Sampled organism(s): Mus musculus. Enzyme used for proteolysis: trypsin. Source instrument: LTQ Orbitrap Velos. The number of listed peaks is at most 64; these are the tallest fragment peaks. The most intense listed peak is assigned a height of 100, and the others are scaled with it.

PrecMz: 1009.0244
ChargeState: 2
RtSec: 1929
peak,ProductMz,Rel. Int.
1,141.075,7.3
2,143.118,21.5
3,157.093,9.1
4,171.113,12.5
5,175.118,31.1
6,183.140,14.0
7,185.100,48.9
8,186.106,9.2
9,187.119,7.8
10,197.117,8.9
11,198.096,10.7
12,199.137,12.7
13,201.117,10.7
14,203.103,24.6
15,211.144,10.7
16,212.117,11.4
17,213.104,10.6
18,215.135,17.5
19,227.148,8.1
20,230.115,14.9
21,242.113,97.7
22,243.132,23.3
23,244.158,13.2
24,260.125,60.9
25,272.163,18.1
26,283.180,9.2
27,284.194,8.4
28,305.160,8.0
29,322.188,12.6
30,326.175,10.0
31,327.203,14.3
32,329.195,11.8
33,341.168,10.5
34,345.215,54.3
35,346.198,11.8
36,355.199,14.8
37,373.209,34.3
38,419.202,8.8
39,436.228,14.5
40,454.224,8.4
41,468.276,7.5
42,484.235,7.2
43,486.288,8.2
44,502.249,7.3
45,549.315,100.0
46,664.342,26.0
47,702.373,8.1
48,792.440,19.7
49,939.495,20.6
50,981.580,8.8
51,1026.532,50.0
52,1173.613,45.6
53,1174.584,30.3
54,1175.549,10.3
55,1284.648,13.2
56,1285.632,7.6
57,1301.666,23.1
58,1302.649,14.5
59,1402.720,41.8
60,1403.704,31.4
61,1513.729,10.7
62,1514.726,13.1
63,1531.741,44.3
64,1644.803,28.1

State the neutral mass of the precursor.
First m/z − 1.00728, then × 2: 2016.034 Da.

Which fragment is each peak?
y1 +R (175.12) | y2 +F (322.19) | y3 +N (436.23) | y4 +L (549.32) | y5 +D (664.34) | y6 +K (792.44) | y7 +F (939.50) | y8 +S (1026.53) | y9 +F (1173.61) | y10 +Q (1301.67) | y11 +T (1402.72) | y12 +E (1531.74) | b2 +TT (203.10) | b3 +G (260.13) | b4 +I (373.21) | b5 +I (486.29) | y2-NH3 (305.16) | y3-NH3 (419.20) | y10-NH3 (1284.65) | y12-H2O (1513.73) | y12-NH3 (1514.73) | b3-H2O (242.11) | b4-H2O (355.20) | b5-H2O (468.28) | a4 (345.22) | int GI-CO (143.12) | int GI (171.11) | int TQ (230.12) | int TGI (272.16)

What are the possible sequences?
  TTGIIETQFSFKDLNFR 99%

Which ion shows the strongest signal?
mz=549.315; ion=y4; description=the last 4 residues (LNFR), charge 1+